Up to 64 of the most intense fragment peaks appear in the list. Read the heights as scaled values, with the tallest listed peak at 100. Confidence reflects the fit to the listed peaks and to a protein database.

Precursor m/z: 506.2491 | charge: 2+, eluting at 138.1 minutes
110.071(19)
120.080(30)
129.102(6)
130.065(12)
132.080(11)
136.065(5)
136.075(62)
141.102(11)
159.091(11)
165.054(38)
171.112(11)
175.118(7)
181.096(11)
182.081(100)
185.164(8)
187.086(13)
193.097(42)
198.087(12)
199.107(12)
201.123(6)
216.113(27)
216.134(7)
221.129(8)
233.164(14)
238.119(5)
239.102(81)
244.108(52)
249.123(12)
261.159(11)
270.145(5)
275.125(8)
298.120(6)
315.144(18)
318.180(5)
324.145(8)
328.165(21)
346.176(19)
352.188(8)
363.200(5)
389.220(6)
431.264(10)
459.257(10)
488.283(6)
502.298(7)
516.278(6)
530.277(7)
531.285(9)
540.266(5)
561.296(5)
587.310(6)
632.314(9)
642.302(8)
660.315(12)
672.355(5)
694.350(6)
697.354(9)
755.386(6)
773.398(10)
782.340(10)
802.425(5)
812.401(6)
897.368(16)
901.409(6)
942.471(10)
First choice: GWAPTFLGY
Confidence: 98%
Calculated monoisotopic mass: 1010.4862 Da; Mass error: -2.5 ppm; Explained intensity: 63%; Bonds covered: 5 of 8; Measured neutral mass: 1010.484 Da; Order not fixed by the main ion series: G1-W2, P4-F6
Marked peaks:
m/z 182.081: y1
m/z 239.102: y2
m/z 352.188: y3
m/z 697.354: y6
m/z 244.108: b2
m/z 315.144: b3
m/z 660.315: b6
m/z 773.398: b7
m/z 642.302: b6-H2O
m/z 755.386: b7-H2O
m/z 812.401: b8-H2O
m/z 216.113: a2
m/z 632.314: a6
m/z 171.112: int(LG)
m/z 181.096: int(PT-H2O)
m/z 199.107: int(PT)
m/z 221.129: int(TF-CO)
m/z 233.164: int(FL-CO)
m/z 249.123: int(TF)
m/z 261.159: int(FL)
m/z 270.145: int(APT)
m/z 318.180: int(FLG)
m/z 328.165: int(PTF-H2O)
m/z 346.176: int(PTF)
m/z 459.257: int(PTFL)
m/z 516.278: int(PTFLG)
m/z 120.080: imm F
m/z 136.075: imm Y
m/z 159.091: imm W

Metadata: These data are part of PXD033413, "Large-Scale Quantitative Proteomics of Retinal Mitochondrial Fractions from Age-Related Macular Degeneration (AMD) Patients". The sample was obtained from Homo sapiens. Sample conditions: material: retinal pigment epithelium, organelle-enriched fraction; clinical group: no AMD (Minnesota Grading System stage 1). Proteolysis: trypsin. Recorded on Orbitrap Fusion Lumos.